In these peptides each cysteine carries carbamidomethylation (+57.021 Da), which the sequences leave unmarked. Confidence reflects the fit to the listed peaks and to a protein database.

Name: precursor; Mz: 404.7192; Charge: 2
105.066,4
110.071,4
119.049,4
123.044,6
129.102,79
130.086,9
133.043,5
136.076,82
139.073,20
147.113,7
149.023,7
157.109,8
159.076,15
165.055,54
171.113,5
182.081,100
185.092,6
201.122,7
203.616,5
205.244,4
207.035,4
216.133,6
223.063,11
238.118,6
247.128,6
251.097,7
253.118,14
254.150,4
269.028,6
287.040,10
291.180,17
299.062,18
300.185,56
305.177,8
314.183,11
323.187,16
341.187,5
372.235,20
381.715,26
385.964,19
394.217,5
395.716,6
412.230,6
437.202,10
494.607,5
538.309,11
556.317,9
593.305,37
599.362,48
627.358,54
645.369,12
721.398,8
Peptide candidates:
  SKRPSAY	0.95
Modifications: none
Calculated mass: 807.4239 Da
Matched intensity: 49%
Bond coverage: 5 of 6
From protein: Plasminogen (LOC106571394, A0A1S3MAB2)
Organism: Salmo salar
Measured neutral mass: 807.424 Da
Cleavage: one end was not made by the enzyme
Order taken from the database: P4-S5
Fragment matches:
105.066,4 [unknown]
110.071,4 [unknown]
119.049,4 [unknown]
123.044,6 [unknown]
129.102,79 [unknown]
130.086,9 [unknown]
133.043,5 [unknown]
136.076,82 [Imm-Y]
139.073,20 [unknown]
147.113,7 [unknown]
149.023,7 [unknown]
157.109,8 [unknown]
159.076,15 [internal SA]
165.055,54 [unknown]
171.113,5 [unknown]
182.081,100 [y1]
185.092,6 [internal PS]
201.122,7 [unknown]
203.616,5 [unknown]
205.244,4 [unknown]
207.035,4 [unknown]
216.133,6 [b2]
223.063,11 [unknown]
238.118,6 [unknown]
247.128,6 [unknown]
251.097,7 [unknown]
253.118,14 [y2]
254.150,4 [unknown]
269.028,6 [unknown]
287.040,10 [unknown]
291.180,17 [unknown]
299.062,18 [unknown]
300.185,56 [unknown]
305.177,8 [b6-H2O^2]
314.183,11 [b6^2]
323.187,16 [unknown]
341.187,5 [unknown]
372.235,20 [b3]
381.715,26 [unknown]
385.964,19 [unknown]
394.217,5 [unknown]
395.716,6 [p-H2O^2]
412.230,6 [internal RPSA]
437.202,10 [y4]
494.607,5 [unknown]
538.309,11 [b5-H2O]
556.317,9 [b5]
593.305,37 [y5]
599.362,48 [a6]
627.358,54 [b6]
645.369,12 [unknown]
721.398,8 [y6]

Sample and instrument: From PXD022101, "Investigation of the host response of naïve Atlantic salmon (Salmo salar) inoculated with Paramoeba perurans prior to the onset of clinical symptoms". The sample comes from Salmo salar. Sample conditions: material: blood serum. Proteolysis was carried out with trypsin. Spectra were acquired by HCD fragmentation; the instrument was Q Exactive.